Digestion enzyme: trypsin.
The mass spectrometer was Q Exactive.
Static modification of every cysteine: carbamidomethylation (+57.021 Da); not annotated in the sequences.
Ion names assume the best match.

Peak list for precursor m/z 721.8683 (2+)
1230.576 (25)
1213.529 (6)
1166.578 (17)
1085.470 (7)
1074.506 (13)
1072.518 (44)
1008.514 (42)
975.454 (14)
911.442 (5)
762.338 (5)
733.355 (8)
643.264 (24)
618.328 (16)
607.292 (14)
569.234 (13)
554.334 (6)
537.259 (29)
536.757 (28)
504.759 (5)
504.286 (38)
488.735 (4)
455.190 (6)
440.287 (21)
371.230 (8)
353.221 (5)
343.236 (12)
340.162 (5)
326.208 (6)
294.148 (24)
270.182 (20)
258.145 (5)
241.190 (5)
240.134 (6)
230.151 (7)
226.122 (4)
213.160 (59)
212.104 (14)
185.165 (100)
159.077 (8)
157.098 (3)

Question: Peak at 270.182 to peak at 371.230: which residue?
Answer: Peak-to-peak difference 101.048; matches threonine (T), residue mass 101.048.

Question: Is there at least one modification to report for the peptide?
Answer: Yes, it has oxidation on M12.

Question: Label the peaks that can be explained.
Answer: 157.098 = int. VG; 159.077 = int. GT; 185.165 = a2; 212.104 = int. PN; 213.160 = b2; 230.151 = y2-CH4SO; 240.134 = int. VGT-H2O; 258.145 = int. VGT; 270.182 = b3; 294.148 = y2; 340.162 = int. PNQ; 343.236 = a4; 353.221 = b4-H2O; 371.230 = b4; 440.287 = y4-CH4SO; 455.190 = int. PNQD; 504.286 = y4; 504.759 = y9-CH4SO 2+; 536.757 = y9 2+; 537.259 = y9 2+ iso1; 569.234 = int. PNQDN; 618.328 = y5; 733.355 = y6; 975.454 = y8; 1008.514 = y9-CH4SO; 1072.518 = y9; 1166.578 = y11-CH4SO; 1230.576 = y11

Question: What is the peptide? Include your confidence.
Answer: LVGTPNQDNPLM(+15.99)K, probability 98%